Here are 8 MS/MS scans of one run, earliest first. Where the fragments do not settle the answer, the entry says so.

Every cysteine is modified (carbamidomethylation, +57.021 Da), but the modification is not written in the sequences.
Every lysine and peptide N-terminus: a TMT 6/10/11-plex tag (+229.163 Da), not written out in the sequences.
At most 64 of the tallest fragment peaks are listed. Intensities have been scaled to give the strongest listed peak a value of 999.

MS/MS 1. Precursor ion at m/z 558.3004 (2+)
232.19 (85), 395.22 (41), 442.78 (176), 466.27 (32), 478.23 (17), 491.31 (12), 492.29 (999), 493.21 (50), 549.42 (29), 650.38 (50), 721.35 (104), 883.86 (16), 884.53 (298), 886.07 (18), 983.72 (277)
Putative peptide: SLGYAYVN
Est. probability: 99%
Chemical formula: C49[13C]4H79N10[15N]O15
Intensity explained: 42%
Backbone bonds with an ion: 4 of 7
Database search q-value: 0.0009
Protein match: Polyadenylate-binding protein (PAPYR_3454, A0ABQ8UML7)
Protein positions: 577-584
Order not fixed by the main ion series: S1-Y4
Ion assignments: 884.53 is b_6 | 983.72 is b_7 | 721.35 is b_5 | 232.19 is y_2 | 650.38 is b_4 | 395.22 is y_3 | 466.27 is y_4 | 549.42 is parent-H2O²⁺

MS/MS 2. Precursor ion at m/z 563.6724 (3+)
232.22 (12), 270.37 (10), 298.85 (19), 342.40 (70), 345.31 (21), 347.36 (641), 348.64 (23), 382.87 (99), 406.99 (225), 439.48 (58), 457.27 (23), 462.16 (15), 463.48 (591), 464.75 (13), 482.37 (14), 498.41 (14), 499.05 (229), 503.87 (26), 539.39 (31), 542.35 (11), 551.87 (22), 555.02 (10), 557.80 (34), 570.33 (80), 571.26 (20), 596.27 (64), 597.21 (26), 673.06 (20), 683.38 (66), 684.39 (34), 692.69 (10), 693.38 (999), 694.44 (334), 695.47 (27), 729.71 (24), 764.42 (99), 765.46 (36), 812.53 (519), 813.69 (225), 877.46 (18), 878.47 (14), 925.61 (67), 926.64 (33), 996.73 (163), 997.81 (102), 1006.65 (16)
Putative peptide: LNLLQ(deam)LAPGGHLGR
Est. probability: 99%
Chemical formula: C73[13C]4H130N21[15N]O20
Intensity explained: 93%
Backbone bonds with an ion: 10 of 13
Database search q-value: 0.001
Protein match: 60S ribosomal protein L4-B (PAPYR_3199, A0ABQ8UQ40)
Protein positions: 821-834
Order not fixed by the main ion series: L1-N2, G10-H11, G13-R14
Ion assignments: 693.38 is y_7 | 347.36 is y_7²⁺ | 463.48 is b_6²⁺ | 812.53 is b_5 | 694.44 is y_7 iso1 | 499.05 is b_7²⁺ | 813.69 is b_5 iso1 | 406.99 is b_5²⁺ | 996.73 is b_7 | 997.81 is b_7 iso1 | 764.42 is y_8 | 382.87 is y_8²⁺ | 570.33 is b_3 | 925.61 is b_6 | 683.38 is b_4 | 596.27 is y_6 | 765.46 is y_8 iso1 | 684.39 is b_4 iso1 | 557.80 is parent-H2O³⁺ | 926.64 is b_6 iso1 | 539.39 is y_5 | 503.87 is y_10²⁺ | 597.21 is y_6 iso1 | 729.71 is b_12²⁺ | 457.27 is b_2 | 345.31 is y_3 | 571.26 is b_3 iso1 | 673.06 is b_11²⁺ | 877.46 is y_9

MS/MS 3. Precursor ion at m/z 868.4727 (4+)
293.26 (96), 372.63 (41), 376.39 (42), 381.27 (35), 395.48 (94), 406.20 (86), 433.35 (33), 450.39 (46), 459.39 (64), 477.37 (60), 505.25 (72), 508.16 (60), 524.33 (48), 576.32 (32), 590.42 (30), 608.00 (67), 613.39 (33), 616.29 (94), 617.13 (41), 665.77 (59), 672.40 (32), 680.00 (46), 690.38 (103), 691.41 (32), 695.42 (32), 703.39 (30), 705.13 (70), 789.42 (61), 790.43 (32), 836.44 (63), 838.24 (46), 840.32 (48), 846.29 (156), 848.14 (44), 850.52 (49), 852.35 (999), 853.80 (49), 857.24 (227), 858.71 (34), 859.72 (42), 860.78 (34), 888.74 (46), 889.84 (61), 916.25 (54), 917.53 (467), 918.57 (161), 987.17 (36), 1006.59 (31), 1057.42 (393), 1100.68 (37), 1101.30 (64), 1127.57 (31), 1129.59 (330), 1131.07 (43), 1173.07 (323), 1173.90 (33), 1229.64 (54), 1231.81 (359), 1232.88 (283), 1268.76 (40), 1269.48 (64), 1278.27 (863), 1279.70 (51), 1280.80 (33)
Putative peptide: W(kyn)GVNVQPLSGSPANFEVYNALLKPHDR
Est. probability: 85%
Chemical formula: C152[13C]8H246N40[15N]2O44
Intensity explained: 48%
Backbone bonds with an ion: 11 of 26
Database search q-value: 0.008
Protein match: Serine hydroxymethyltransferase (PAPYR_1430, M4QUY1)
Protein positions: 109-135
Order not fixed by the main ion series: W1-G2, P7-L8, P12-N14, F15-K23, P24-R27
Ion assignments: 852.35 is y_21³⁺ | 917.53 is b_6 | 1057.42 is y_16²⁺ | 1129.59 is y_18²⁺ | 1173.07 is y_19²⁺ | 918.57 is b_6 iso1 | 846.29 is y_21-H2O³⁺ | 690.38 is b_4 | 395.48 is b_5²⁺ | 789.42 is b_5 | 477.37 is b_2 | 916.25 is y_13²⁺ | 524.33 is y_4 | 1100.68 is y_17²⁺ | 576.32 is b_3 | 790.43 is b_5 iso1 | 691.41 is b_4 iso1 | 672.40 is b_4-H2O | 1127.57 is b_8

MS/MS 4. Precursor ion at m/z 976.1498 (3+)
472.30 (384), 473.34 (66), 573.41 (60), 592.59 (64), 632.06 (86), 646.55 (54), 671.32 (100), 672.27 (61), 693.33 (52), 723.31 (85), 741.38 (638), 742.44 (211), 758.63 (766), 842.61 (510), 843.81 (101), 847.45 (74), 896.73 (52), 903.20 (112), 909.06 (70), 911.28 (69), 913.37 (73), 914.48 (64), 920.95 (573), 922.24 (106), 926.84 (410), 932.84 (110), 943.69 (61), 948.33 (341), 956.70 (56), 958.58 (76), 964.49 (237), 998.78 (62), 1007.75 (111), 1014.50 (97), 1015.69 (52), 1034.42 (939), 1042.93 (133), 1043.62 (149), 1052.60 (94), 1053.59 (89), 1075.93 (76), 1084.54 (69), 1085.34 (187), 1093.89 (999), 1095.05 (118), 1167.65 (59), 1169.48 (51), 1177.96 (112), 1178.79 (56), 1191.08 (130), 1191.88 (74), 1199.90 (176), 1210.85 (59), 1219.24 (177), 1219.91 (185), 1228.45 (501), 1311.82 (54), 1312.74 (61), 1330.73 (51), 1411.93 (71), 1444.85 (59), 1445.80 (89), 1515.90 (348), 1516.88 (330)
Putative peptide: EWTSGYVDYNAPAGTATATPATPATAL
Est. probability: 99%
Chemical formula: C128[13C]4H197N30[15N]O44
Intensity explained: 64%
Backbone bonds with an ion: 12 of 26
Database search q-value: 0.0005
Protein match: Centromere/microtubule-binding protein cbf5 (PAPYR_3224, A0ABQ8UN45)
Protein positions: 389-415
Order not fixed by the main ion series: E1-T3, S4-V7, P12-A16, P20-A21, P23-L27
Ion assignments: 1093.89 is b_19²⁺ | 1034.42 is b_18-H2O²⁺ or b_7-H2O | 758.63 is b_11²⁺ | 741.38 is y_8 | 842.61 is y_9 or b_13²⁺ | 1228.45 is b_22²⁺ | 472.30 is y_5 | 1515.90 is b_11 | 948.33 is b_16-H2O²⁺ | 1516.88 is b_11 iso1 | 742.44 is y_8 iso1 | 1219.24 is b_22-H2O²⁺ | 1042.93 is b_18²⁺ | 1177.96 is b_21²⁺ | 1007.75 is b_17²⁺ | 1014.50 is y_11 | 1052.60 is b_7 | 723.31 is y_8-H2O or b_10²⁺ | 913.37 is y_10 | 1411.93 is y_16 | 1084.54 is b_19-H2O²⁺ | 473.34 is y_5 iso1 | 573.41 is y_6 | 1444.85 is b_10 | 1167.65 is b_8 | 646.55 is b_3 | 1015.69 is y_11 iso1 | 1330.73 is b_9

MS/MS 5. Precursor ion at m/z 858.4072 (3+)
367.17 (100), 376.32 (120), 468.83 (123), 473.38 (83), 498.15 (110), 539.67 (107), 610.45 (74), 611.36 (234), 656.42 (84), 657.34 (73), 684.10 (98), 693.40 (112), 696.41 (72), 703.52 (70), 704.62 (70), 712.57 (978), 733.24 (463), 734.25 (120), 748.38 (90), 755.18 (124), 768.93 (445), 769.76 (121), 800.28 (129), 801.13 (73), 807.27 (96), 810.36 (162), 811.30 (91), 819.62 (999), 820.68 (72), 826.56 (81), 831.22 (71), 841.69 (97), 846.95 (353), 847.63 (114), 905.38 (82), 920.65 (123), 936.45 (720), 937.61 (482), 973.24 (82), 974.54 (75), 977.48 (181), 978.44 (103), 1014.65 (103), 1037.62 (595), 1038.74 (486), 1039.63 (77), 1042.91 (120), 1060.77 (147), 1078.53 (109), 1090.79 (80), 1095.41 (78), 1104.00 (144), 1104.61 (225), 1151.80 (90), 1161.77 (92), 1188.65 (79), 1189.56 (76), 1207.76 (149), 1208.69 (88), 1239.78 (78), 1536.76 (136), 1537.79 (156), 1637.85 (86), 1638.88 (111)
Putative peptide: QEDMPFTCQGITPDLIMNPH
Est. probability: 90%
Chemical formula: C108[13C]4H174N27[15N]O35S3
Intensity explained: 62%
Backbone bonds with an ion: 10 of 19
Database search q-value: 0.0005
Protein match: DNA-directed RNA polymerase subunit beta (PAPYR_7509, A0ABQ8UHD9)
Protein positions: 957-976
Order not fixed by the main ion series: Q1-M4, P5-F6, C8-Q9, P13-L15, N18-H20
Ion assignments: 819.62 is b_12²⁺ | 712.57 is b_10²⁺ | 936.45 is y_8 | 1037.62 is y_9 | 937.61 is y_8 iso1 | 733.24 is b_4 | 768.93 is b_11²⁺ | 611.36 is y_5 | 977.48 is b_6 | 810.36 is b_12-H2O²⁺ | 1537.79 is b_11 iso1 | 1207.76 is y_11 | 1104.00 is b_17²⁺ | 1536.76 is b_11 | 468.83 is y_8²⁺ | 734.25 is b_4 iso1 | 498.15 is y_4 | 1078.53 is b_7 | 978.44 is b_6 iso1 | 367.17 is y_3 | 684.10 is b_9²⁺ | 748.38 is y_13²⁺ | 1208.69 is y_11 iso1 | 1637.85 is b_12 | 973.24 is b_15-H2O²⁺ | 703.52 is b_10-H2O²⁺

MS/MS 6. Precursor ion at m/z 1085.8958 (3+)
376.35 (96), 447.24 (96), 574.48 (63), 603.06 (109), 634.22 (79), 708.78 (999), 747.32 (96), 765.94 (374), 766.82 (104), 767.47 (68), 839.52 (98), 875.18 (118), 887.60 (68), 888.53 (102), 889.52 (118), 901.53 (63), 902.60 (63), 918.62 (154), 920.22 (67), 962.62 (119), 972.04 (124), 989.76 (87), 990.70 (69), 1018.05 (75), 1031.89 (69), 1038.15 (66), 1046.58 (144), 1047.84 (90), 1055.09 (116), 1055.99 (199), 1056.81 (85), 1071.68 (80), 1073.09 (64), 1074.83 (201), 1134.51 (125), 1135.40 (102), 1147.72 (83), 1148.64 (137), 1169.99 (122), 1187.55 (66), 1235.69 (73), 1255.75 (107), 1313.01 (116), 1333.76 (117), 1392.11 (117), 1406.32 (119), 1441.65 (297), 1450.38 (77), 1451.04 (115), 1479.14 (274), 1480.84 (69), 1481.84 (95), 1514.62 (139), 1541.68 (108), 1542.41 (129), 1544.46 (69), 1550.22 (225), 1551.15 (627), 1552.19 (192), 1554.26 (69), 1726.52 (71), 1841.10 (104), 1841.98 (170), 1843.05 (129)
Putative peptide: AGPFGQ(deam)IFRPDNFVFGQTGAGNNWAK
Est. probability: 65%
Runners-up: AGPFGQIFRPDN(deam)FVFGQTGAGNNWAK (prob. 20%)
The site of the modification is ambiguous.
Ion assignments for the first candidate: 708.78 is b_11²⁺ | 765.94 is b_12²⁺ | 918.62 is y_6 | 1046.58 is y_8 | 1134.51 is b_19²⁺ | 1169.99 is b_20²⁺ | 962.62 is b_15²⁺ | 1055.09 is b_17²⁺ | 603.06 is b_9²⁺ | 839.52 is b_13²⁺ | 747.32 is y_4 | 376.35 is y_1 | 447.24 is y_2 | 989.76 is y_7 | 1147.72 is y_9 | 990.70 is y_7 iso1 | 1187.55 is b_9-NH3 | 901.53 is b_7

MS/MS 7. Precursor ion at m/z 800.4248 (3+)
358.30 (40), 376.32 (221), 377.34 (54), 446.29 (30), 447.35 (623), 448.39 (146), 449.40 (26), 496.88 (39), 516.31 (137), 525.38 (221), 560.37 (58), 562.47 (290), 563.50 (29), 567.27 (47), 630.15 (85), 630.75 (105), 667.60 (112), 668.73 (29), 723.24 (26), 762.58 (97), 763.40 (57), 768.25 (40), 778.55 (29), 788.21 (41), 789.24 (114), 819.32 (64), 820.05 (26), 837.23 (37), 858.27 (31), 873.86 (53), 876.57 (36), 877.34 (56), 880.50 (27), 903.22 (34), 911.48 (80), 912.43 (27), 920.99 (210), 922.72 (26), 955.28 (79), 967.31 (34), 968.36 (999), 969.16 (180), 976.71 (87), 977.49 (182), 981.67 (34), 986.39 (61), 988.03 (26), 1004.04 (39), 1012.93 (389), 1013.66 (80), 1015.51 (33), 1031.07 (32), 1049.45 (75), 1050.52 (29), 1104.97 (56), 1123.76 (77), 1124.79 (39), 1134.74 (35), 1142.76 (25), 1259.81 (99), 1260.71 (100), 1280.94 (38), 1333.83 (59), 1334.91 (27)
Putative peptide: Q(deam)SAPCVLFFDELDSIAK
Est. probability: 80%
Ion assignments: 447.35 is y_2 | 1012.93 is b_16²⁺ | 376.32 is y_1 | 448.39 is y_2 iso1 | 762.58 is y_5 | 763.40 is y_5 iso1 | 377.34 is y_1 iso1 | 358.30 is y_1-H2O | 446.29 is b_2

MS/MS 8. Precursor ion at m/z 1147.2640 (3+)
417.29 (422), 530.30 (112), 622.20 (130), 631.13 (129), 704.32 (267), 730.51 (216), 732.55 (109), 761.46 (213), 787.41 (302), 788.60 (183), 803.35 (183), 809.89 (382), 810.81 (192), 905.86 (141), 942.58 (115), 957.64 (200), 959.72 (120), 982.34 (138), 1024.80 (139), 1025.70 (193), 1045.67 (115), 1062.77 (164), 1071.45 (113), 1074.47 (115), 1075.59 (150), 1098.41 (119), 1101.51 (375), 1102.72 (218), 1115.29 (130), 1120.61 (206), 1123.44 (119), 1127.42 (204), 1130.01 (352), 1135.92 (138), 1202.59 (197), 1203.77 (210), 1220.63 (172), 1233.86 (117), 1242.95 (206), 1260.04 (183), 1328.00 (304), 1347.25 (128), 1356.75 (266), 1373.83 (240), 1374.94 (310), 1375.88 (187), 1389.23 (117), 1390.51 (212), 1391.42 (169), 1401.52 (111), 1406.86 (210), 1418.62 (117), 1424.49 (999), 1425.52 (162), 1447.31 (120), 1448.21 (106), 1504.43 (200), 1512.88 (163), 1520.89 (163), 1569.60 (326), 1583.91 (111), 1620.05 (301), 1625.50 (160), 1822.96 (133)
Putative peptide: LADNCTGLQ(deam)GFLVFNSVGGGTGSGLGSLLLER
Est. probability: 25%
Runners-up: LADNCTGLQGFLVFN(deam)SVGGGTGSGLGSLLLER (prob. 5%); LADN(deam)CTGLQGFLVFNSVGGGTGSGLGSLLLER (prob. 5%)
The site of the modification is ambiguous.
Ion assignments for the first candidate: 417.29 is y_3 | 1101.51 is y_11 | 787.41 is y_7 | 1620.05 is b_13 | 1356.75 is y_15-NH3 | 1373.83 is y_15 | 730.51 is y_6 | 1203.77 is b_9 | 957.64 is y_9 | 1202.59 is y_12 | 803.35 is b_5 | 788.60 is y_7 iso1 | 1062.77 is b_18²⁺ | 1520.89 is b_12 | 1074.47 is b_8 | 530.30 is y_4

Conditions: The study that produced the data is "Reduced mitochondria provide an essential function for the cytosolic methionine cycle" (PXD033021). Origin (species): Paratrimastix pyriformis. Experimental condition: material: cells; tmt channels: differential centrifugation subcellular fractions (LOPIT). Digestion: trypsin. MS instrument: Orbitrap Fusion | fragmentation: CID. Low-resolution MS/MS; allow 0.5 m/z on fragment masses.